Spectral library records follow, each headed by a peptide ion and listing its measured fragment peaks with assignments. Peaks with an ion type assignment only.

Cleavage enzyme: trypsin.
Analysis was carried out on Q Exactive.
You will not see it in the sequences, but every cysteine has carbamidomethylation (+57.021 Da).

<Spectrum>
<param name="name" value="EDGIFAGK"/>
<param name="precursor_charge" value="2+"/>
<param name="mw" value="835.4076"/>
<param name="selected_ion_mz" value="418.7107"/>
<mz>422.240 204.135 275.171 227.068 592.344 186.124 187.108 397.173 286.140 707.372 258.147</mz>
<intensity>100 84 59 26 26 25 12 8 7 5 5</intensity>
<assignment>"y4" "y2" "y3" "b2-18" "y6" "y2-18" "y2-17" "b4-18" "int DGI" "y7" "y3-17"</assignment>
</Spectrum>
Reliability: very strong